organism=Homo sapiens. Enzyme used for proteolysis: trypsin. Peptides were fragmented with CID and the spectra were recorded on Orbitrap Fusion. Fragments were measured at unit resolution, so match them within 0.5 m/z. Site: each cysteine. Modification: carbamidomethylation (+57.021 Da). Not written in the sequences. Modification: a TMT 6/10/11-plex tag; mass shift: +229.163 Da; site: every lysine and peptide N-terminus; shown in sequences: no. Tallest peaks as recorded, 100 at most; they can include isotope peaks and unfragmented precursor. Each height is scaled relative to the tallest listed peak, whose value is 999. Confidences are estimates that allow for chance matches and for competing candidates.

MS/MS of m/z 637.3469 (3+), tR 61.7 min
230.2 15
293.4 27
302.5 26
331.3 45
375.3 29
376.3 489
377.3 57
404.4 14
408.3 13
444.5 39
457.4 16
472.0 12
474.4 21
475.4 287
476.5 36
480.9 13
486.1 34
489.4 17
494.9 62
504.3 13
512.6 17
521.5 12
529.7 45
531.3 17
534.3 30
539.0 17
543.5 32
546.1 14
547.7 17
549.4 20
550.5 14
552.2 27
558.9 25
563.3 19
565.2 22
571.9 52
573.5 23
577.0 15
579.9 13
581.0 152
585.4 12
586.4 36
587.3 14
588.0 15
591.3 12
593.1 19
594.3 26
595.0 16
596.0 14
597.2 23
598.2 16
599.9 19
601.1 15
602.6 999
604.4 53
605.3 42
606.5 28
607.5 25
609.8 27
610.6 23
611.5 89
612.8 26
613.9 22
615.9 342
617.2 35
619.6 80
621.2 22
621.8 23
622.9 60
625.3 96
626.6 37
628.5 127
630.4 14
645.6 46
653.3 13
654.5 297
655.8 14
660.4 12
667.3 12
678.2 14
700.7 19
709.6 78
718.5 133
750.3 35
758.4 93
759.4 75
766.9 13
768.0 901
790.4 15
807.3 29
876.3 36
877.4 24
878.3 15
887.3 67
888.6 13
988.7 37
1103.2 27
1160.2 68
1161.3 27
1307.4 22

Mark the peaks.
376.3,y1 +K
475.4,y2 +V
331.3,b1 +T
758.4,b5
444.5,b6^2 +E
988.7,b7 +T
494.9,b7^2
581.0,b9^2 +DG
654.5,b10^2 +F
718.5,b11^2 +Q
768.0,b12^2 +V
586.4,y3-17
377.3,y1 13C
476.5,y2 13C
587.3,y3-17 13C

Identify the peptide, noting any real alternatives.
1) TPTTQETDGFQVK 0.99

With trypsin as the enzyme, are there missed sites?
Missed sites: 0.

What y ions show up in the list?
y1 and y2.

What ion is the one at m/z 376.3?
mz=376.3; ion=y1; description=the last residue (K), charge 1+